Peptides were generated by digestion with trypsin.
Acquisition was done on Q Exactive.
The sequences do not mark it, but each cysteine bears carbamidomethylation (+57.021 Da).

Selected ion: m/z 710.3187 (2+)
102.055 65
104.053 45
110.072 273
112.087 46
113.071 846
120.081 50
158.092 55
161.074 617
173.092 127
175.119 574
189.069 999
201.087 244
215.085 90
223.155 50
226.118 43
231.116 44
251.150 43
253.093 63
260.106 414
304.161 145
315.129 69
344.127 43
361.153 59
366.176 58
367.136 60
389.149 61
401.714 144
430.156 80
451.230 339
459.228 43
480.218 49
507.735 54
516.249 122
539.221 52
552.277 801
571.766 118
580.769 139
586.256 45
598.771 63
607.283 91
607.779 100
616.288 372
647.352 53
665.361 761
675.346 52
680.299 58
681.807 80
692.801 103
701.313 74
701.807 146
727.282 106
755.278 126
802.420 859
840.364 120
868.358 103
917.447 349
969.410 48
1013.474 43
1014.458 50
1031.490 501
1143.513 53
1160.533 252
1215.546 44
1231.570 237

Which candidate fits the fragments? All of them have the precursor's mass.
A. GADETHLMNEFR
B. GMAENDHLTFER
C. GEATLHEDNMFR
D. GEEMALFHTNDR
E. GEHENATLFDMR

Candidate B.

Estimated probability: 99%
Interpreted peaks: 102.06 (imm(E)); 104.05 (imm(M)); 110.07 (imm(H)); 112.09 (imm(R-NH3)); 120.08 (imm(F)); 158.09 (y1-NH3); 161.07 (a2); 173.09 (internal AE-CO); 175.12 (y1); 189.07 (b2); 201.09 (internal AE); 223.16 (internal HL-CO); 251.15 (internal HL); 253.09 (internal DH); 260.11 (b3); 304.16 (y2); 315.13 (internal AEN); 361.15 (a4); 366.18 (internal DHL); 367.14 (internal NDH); 389.15 (b4); 401.71 (y6(2+)); 430.16 (internal AEND); 451.23 (y3); 459.23 (y7(2+)); 480.22 (internal NDHL); 507.74 (y8-NH3(2+)); 516.25 (y8(2+)); 552.28 (y4); 571.77 (y9-H2O(2+)); 580.77 (y9(2+)); 607.28 (y10-H2O(2+)); 607.78 (y10-NH3(2+)); 616.29 (y10(2+)); 647.35 (y5-H2O); 665.36 (y5); 681.81 (y11(2+)); 701.31 (parent-H2O(2+)); 701.81 (parent-NH3(2+)); 727.28 (a7); 755.28 (b7); 802.42 (y6); 840.36 (a8); 868.36 (b8); 917.45 (y7); 969.41 (b9); 1013.47 (y8-H2O); 1014.46 (y8-NH3); 1031.49 (y8); 1143.51 (y9-NH3); 1160.53 (y9); 1231.57 (y10)